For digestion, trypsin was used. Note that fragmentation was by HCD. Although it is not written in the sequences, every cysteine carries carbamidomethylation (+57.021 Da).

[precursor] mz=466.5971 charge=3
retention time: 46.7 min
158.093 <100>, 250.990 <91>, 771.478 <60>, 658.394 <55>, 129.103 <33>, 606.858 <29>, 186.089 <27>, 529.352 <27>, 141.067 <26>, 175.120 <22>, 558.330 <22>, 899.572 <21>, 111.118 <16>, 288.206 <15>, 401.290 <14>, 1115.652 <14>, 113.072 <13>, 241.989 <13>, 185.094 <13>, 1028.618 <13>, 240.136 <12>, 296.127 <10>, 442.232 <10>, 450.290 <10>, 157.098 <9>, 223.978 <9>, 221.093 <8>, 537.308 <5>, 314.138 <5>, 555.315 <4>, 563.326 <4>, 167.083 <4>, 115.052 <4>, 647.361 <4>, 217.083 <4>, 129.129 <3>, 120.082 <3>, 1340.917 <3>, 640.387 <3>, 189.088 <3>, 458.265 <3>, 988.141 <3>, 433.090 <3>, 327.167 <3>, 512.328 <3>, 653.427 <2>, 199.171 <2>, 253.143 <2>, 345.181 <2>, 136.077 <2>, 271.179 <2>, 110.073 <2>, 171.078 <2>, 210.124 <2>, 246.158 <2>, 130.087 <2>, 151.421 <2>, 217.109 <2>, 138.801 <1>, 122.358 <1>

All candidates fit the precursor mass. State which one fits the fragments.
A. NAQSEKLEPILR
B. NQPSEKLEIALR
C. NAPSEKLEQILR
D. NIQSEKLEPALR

Option C: NAPSEKLEQILR. How many b and y ions does each candidate match? 5 for A, 2 for B, 13 for C and 2 for D.

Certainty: almost certain
Peak assignments:
157.098: int. PS-CO
158.093: a2
167.083: int. PS-H2O
175.120: y1
185.094: int. PS
186.089: b2
189.088: int. SE-CO
217.083: int. SE
271.179: y2-NH3
288.206: y2
296.127: int. PSE-H2O
314.138: int. PSE
327.167: int. SEK-H2O
345.181: int. SEK
401.290: y3
442.232: int. PSEK
450.290: y7++
458.265: int. SEKL
512.328: y4-NH3
529.352: y4
555.315: int. PSEKL
558.330: y9++
606.858: y10++
640.387: y5-H2O
658.394: y5
771.478: y6
899.572: y7
1028.618: y8
1115.652: y9